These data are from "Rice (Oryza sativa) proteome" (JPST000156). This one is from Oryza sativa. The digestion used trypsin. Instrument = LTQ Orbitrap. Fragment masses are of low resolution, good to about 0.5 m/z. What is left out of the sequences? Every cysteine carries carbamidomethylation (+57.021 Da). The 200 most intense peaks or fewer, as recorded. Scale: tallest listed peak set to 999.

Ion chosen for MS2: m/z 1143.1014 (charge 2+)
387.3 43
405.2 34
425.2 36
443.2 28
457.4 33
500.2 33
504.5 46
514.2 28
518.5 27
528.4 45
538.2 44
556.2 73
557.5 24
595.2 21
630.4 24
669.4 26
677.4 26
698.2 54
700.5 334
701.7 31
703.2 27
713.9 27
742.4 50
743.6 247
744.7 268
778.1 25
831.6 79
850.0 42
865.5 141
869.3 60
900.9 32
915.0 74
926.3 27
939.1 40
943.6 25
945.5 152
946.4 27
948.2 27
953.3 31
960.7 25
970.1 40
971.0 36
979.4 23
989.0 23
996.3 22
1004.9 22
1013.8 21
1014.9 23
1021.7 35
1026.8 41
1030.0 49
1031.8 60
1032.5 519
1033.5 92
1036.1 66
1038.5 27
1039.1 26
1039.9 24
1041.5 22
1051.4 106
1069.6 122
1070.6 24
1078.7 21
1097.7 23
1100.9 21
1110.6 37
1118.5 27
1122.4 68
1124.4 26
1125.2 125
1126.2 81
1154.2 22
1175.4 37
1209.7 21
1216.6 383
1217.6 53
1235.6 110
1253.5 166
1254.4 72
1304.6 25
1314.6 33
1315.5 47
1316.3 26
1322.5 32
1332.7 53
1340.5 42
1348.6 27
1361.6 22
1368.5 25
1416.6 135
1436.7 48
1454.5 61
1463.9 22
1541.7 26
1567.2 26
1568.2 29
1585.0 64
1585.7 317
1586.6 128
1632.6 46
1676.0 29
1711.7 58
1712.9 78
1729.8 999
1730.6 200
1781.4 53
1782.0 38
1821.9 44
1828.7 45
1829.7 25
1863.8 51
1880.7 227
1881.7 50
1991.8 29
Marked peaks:
y3+ +EEK	405.2
y6+ +PVV	700.5
y8+ +NM	945.5
y9+ +S	1032.5
y11+ +AL	1216.6
y12+ +V	1315.5
y13+ +T	1416.6
y16+ +PSE	1729.8
y16++	865.5
b4+	457.4
b5+ +V	556.2
b8+ +PSE	869.3
b10+ +TV	1069.6
b12+ +AL	1253.5
b15+ +SNM	1585.7
b17+ +PV	1782.0
b18+ +V	1880.7
b5-H2O+	538.2
b10-H2O+	1051.4
b12-H2O+	1235.6
b14-H2O+	1436.7
a5+	528.4
y8+ M+1	946.4
y9+ M+1	1033.5
b10+ M+1	1070.6
y11+ M+1	1217.6
b12+ M+1	1254.4
b15+ M+1	1586.6
y16+ M+1	1730.6
b18+ M+1	1881.7
Candidate peptides:
#1 ITLEVPSETVALSNMPVVEEK [0.50]
#2 ITIEVPSETVALSNMPVVEEK [0.50]